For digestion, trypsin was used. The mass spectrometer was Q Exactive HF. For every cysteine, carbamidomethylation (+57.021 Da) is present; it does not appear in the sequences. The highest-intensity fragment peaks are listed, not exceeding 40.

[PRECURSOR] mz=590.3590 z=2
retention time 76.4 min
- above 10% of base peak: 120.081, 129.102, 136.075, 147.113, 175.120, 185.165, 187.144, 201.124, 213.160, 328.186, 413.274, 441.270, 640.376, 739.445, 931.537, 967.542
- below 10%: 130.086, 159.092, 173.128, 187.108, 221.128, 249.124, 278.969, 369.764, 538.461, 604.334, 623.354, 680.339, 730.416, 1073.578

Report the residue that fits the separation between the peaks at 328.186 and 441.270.
The gap is 113.084, which matches leucine or isoleucine (L/I), residue mass 113.084.

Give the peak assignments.
y1 (175.120) | y6 (640.376) | y7 (739.445) | b2 (213.160) | b3 (328.186) | b4 (441.270) | y6-NH3 (623.354) | a2 (185.165) | a4 (413.274)

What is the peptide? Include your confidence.
LVDLVPPTGLR
P(correct): 99%
Close rivals: -

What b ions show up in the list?
b2, b3 and b4.